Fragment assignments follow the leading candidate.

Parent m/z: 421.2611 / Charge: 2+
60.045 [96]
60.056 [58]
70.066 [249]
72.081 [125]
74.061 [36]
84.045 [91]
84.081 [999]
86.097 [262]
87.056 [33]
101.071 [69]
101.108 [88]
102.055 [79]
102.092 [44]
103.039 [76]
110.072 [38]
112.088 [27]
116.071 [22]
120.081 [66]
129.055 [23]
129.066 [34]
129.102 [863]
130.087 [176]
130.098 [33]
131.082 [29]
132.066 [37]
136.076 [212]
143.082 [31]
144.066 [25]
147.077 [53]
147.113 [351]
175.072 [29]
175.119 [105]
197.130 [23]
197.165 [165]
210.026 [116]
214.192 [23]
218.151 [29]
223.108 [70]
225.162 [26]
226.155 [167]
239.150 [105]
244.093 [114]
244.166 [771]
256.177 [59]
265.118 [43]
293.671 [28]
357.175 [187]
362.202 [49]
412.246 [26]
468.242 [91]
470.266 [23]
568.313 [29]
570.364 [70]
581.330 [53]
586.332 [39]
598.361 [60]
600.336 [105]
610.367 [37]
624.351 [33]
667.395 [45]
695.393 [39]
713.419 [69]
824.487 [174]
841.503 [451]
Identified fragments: 147.11 is y1 | 244.17 is y2 | 600.34 is y5 | 713.42 is y6 | 598.36 is b5 | 129.10 is y1-H2O | 130.09 is y1-NH3 | 226.16 is y2-H2O | 225.16 is b2-NH3 | 468.24 is b4-NH3 | 581.33 is b5-NH3 | 101.11 is a1 | 214.19 is a2 | 570.36 is a5 | 357.18 is int(IDQ) | 70.07 is immonium P | 84.05 is immonium Q-NH3 | 84.08 is immonium K-NH3 | 86.10 is immonium L/I | 101.07 is immonium Q
Sequence: KIDQIPK [fairly confident]
Elemental formula: C38H68N10O11
Calculated mass: 840.5069 Da
Precursor mass error: +0.9 ppm
Share of listed intensity explained: 61%
Backbone bonds with an ion: 4 of 6
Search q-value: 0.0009
Order not shown by the fragments: D3-I5

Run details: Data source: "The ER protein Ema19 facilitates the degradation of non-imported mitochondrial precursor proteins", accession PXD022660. Species in the dataset: Chlamydomonas reinhardtii and Saccharomyces cerevisiae. Conditions of this sample: material: cell lysate; medium: full medium with 2% glucose; extract: GFP-Trap co-immunoprecipitation, on-bead tryptic digest. The digest was prepared with trypsin. The experiment used Q Exactive HF as its mass spectrometer. Note that fragments of known charge are reported as if singly charged.